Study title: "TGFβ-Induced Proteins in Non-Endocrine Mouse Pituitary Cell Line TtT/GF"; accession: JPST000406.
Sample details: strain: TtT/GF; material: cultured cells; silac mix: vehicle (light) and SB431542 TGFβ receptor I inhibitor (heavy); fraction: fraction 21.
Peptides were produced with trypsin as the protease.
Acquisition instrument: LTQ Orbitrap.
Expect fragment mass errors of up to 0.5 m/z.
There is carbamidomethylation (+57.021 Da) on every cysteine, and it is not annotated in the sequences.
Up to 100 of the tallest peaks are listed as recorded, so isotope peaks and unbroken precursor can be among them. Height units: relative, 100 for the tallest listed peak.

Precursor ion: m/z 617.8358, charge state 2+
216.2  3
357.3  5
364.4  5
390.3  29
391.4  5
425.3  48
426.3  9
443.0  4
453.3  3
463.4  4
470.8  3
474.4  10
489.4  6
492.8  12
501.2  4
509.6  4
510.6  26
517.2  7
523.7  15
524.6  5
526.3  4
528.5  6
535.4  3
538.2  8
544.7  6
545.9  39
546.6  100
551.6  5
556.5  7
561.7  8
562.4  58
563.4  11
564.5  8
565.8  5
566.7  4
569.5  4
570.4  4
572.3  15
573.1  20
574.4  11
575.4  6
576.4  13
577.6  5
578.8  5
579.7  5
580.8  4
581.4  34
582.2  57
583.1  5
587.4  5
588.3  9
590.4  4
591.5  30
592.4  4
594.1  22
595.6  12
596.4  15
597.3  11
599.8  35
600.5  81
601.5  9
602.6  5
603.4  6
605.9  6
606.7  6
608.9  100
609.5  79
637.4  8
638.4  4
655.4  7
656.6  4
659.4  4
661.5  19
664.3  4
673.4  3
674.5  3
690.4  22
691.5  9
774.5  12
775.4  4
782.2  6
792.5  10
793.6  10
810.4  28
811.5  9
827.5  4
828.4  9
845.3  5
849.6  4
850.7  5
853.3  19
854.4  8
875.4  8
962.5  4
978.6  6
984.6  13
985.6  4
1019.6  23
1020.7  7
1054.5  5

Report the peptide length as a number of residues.
Its length is 11 residues.

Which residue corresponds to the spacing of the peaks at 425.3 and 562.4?
The difference is 137.1, which corresponds to histidine (H), residue mass 137.1.

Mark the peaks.
* 425.3 = y3 +PFR(+6)
* 562.4 = y4 +H
* 661.5 = y5 +V
* 774.5 = y6 +L
* 962.5 = y8 +ST
* 1019.6 = y9 +G
* 510.6 = y9++
* 216.2 = b2 +SQ
* 673.4 = b7
* 810.4 = b8 +H
* 1054.5 = b10 +PF
* 655.4 = b7-H2O
* 792.5 = b8-H2O
* 574.4 = b6 or y10++
* 608.9 = precursor-H2O++
* 426.3 = y3 iso1
* 563.4 = y4 iso1
* 775.4 = y6 iso1
* 811.5 = b8 iso1
* 1020.7 = y9 iso1

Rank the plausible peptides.
SQGSTLVHPFR(+6)
Confidence: very strong